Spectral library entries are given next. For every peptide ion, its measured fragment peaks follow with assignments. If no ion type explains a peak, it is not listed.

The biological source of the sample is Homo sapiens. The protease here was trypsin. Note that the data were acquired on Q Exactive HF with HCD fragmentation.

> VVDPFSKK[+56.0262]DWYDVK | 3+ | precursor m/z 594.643
-----
peak 129.103 I=34 y1-H2O
peak 130.087 I=17 y1-NH3
peak 136.076 I=16 Imm-Y
peak 147.113 I=32 y1
peak 159.092 I=5 Imm-W
peak 171.150 I=100 a2
peak 185.093 I=9 internal-DP-CO
peak 199.145 I=32 b2
peak 213.088 I=9 internal-DP
peak 216.135 I=5 internal-SK
peak 217.134 I=16 internal-PF-CO
peak 228.172 I=6 y2-H2O
peak 245.129 I=7 internal-PF
peak 246.182 I=53 y2
peak 314.172 I=11 b3
peak 332.162 I=5 internal-PFS
peak 360.156 I=6 internal-DPF
peak 361.208 I=11 y3
peak 460.258 I=5 internal-PFSK
peak 524.275 I=8 y4
peak 612.812 I=18 y9^2
peak 644.382 I=5 internal-PFSKK[+56.0262]
peak 686.351 I=9 y10^2
peak 710.352 I=16 y5
peak 725.872 I=8 y11-H2O^2
peak 734.879 I=76 y11^2
peak 759.403 I=14 internal-PFSKK[+56.0262]D
peak 783.386 I=12 y12-H2O^2
peak 792.391 I=27 y12^2
peak 825.382 I=13 y6
peak 841.922 I=7 y13^2
peak 1009.502 I=18 y7
peak 1137.598 I=10 y8
peak 1224.613 I=30 y9
peak 1371.704 I=5 y10
-----
Certainty: highly likely, 90%

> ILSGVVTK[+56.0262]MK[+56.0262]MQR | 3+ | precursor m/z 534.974
-----
peak 145.061 I=6 internal-SG
peak 175.119 I=45 y1
peak 183.113 I=8 internal-LS-H2O
peak 199.181 I=92 a2
peak 201.124 I=19 internal-LS
peak 226.120 I=6 internal-SGV-H2O
peak 227.176 I=28 b2
peak 244.129 I=49 internal-SGV
peak 303.178 I=20 y2
peak 316.170 I=8 internal-K[+56.0262]M
peak 343.199 I=12 internal-SGVV
peak 357.215 I=16 internal-LSGV
peak 434.218 I=46 y3
peak 467.253 I=8 y6^2
peak 470.301 I=7 b5
peak 618.340 I=72 y4
peak 749.381 I=100 y5
peak 933.501 I=48 y6
peak 1034.548 I=74 y7
peak 1133.620 I=37 y8
-----
Certainty: highly likely, 90%

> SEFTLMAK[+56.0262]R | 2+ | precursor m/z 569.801
-----
peak 84.045 I=9 Imm-E-H2O
peak 86.097 I=76 Imm-L/I
peak 102.055 I=6 Imm-E
peak 120.081 I=85 Imm-F
peak 158.093 I=6 y1-NH3
peak 175.119 I=50 y1
peak 187.144 I=10 internal-TL-CO
peak 189.088 I=67 a2
peak 197.130 I=5 internal-TL-H2O
peak 215.139 I=6 internal-TL
peak 217.082 I=82 b2
peak 221.129 I=19 internal-FT-CO
peak 231.114 I=12 internal-FT-H2O
peak 249.124 I=21 internal-FT
peak 342.214 I=8 y2-NH3
peak 359.241 I=17 y2
peak 364.150 I=7 b3
peak 430.278 I=45 y3
peak 447.190 I=12 b4-H2O
peak 465.199 I=8 b4
peak 560.269 I=7 b5-H2O
peak 561.320 I=100 y4
peak 674.404 I=79 y5
peak 775.454 I=84 y6
peak 905.488 I=5 y7-NH3
peak 922.523 I=60 y7
-----
Certainty: highly likely, 90%